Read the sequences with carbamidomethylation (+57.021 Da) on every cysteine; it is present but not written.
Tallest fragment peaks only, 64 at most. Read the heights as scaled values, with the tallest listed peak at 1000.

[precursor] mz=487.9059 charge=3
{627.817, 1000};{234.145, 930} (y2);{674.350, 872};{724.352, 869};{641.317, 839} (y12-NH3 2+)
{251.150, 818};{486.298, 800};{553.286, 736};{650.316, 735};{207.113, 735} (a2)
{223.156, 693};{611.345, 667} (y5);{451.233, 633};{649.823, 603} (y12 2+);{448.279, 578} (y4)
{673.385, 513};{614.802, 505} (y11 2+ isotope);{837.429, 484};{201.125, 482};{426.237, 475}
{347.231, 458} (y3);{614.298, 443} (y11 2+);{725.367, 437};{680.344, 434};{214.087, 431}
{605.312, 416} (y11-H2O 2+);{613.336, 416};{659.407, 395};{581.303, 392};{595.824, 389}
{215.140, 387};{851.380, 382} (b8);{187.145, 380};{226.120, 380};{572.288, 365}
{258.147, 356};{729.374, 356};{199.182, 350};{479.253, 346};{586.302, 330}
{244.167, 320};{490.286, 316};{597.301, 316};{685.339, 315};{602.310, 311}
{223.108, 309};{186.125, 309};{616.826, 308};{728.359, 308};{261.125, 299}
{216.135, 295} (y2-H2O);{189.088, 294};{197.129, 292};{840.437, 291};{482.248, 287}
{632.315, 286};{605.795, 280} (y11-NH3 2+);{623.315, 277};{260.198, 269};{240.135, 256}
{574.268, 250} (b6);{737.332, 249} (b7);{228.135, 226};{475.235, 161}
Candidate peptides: {"YAGKD[Dehydrated]GYNYTLSK": "80%"}
Measured neutral mass: 1460.696 Da

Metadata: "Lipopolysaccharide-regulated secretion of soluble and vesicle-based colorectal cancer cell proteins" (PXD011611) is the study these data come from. The sample is from Homo sapiens. Recorded for this sample: health: colorectal cancer. Digestion protease: trypsin. Spectra were acquired by HCD fragmentation; the instrument was Q Exactive.